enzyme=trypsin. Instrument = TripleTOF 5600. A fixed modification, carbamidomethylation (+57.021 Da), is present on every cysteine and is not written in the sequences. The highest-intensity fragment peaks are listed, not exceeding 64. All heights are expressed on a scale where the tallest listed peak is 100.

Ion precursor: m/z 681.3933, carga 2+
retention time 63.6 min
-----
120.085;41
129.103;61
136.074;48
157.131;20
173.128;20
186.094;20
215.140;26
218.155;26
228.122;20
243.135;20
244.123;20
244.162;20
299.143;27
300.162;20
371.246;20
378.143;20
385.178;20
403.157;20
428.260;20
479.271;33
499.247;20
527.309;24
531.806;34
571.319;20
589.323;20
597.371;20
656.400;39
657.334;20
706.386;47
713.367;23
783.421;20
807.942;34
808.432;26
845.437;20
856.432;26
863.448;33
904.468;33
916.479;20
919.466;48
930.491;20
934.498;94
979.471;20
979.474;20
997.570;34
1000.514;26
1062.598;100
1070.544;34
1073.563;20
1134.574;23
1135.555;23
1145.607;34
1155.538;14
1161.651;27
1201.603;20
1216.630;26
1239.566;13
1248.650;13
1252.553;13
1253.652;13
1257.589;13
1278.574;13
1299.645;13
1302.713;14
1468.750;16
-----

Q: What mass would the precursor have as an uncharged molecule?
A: 1360.772 Da, calculated as (m/z − 1.00728) × 2.

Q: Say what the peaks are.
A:
479.271: y_4
706.386: y_6
934.498: y_8
1062.598: y_9
531.806: y_9(2+)
1161.651: y_10
656.400: b_6
997.570: b_9
129.103: y_1-H2O
916.479: y_8-H2O
173.128: a_2

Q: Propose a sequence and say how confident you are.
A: SLVKDIVQNFAK
Conf.: secure, 99%

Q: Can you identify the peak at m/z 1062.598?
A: That peak, m/z 1062.598, is y_9: the last 9 residues (KDIVQNFAK), charge 1+.

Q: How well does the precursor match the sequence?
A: The m/z should be 681.3930 in theory, so the error is +0.4 ppm.

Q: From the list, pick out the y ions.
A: y4, y6, y8, y9 and y10.

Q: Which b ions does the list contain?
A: b6 and b9.